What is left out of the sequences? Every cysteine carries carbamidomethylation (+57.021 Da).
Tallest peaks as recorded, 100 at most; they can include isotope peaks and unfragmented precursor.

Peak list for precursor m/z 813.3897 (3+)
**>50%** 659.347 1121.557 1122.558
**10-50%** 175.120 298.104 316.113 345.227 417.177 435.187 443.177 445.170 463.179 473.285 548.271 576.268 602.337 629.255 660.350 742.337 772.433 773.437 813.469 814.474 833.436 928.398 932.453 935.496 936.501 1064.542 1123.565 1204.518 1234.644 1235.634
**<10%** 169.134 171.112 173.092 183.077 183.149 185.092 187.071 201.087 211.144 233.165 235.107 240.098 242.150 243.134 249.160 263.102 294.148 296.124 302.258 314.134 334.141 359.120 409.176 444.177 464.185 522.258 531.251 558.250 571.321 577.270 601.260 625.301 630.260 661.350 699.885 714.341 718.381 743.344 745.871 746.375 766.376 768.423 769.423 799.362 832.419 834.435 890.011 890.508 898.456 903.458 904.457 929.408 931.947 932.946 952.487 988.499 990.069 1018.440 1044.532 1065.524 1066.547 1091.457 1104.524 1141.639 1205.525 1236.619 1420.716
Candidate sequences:
1. EADFIPSEEWLGEYLGEQGLR 99%
Modifications: none
Molecular formula: C110H160N26O37
Precursor mass error: +1.4 ppm
Share of listed intensity explained: 71%
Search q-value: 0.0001
From protein: RxLR effector protein (Esi_0022_0100, D8LIG5)
Taxon: Ectocarpus siliculosus
Neutral mass: 2437.147 Da
Stretches of unproven order: E1-A2, P6-E9, G19-L20
Matched peaks: 175.120 [y1], 345.227 [y3], 473.285 [y4], 602.337 [y5], 659.347 [y6], 772.433 [y7], 935.496 [y8], 1064.542 [y9], 1121.557 [y10], 1234.644 [y11], 1420.716 [y12], 931.947 [y16(2+)], 988.499 [y17(2+)], 201.087 [b2], 316.113 [b3], 463.179 [b4], 576.268 [b5], 1018.440 [b9], 1204.518 [b10], 1104.524 [y10-NH3], 766.376 [y13-H2O(2+)], 183.077 [b2-H2O], 298.104 [b3-H2O], 445.170 [b4-H2O], 558.250 [b5-H2O], 742.337 [b7-H2O], 173.092 [a2], 435.187 [a4], 548.271 [a5], 171.112 [int. LG], 183.149 [int. IP-CO], 185.092 [int. PS], 187.071 [int. AD], 211.144 [int. IP], 235.107 [int. DF-CO], 263.102 [int. DF], 296.124 [int. PSE-H2O], 314.134 [int. PSE], 334.141 [int. ADF], 443.177 [int. PSEE], 629.255 [int. PSEEW], 444.177 [int. PSEE+i], 464.185 [b4+i], 577.270 [b5+i], 630.260 [int. PSEEW+i], 660.350 [y6+i], 661.350 [y6+2i], 743.344 [b7-H2O+i], 773.437 [y7+i], 932.453 [y16(2+)+i], 936.501 [y8+i], 1122.558 [y10+i], 1123.565 [y10+2i], 1205.525 [b10+i]
Looks chimeric with: DKHPEVGWADLIQLASAAAIEQAGGPVIDM(+15.99)K (4+), giving 294.148 [y2], 409.176 [y3], 522.258 [y4], 718.381 [y6], 832.419 [y8], 903.458 [y9]

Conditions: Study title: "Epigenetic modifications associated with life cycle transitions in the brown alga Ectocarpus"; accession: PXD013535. Sample species: Ectocarpus siliculosus. Sample details: strain: Ec32; material: histones from isolated nuclei; extract: acid-extracted histones, SDS-PAGE gel band, protease digest. The peptides result from digestion with trypsin. Recorded with HCD fragmentation (instrument: Q Exactive HF-X).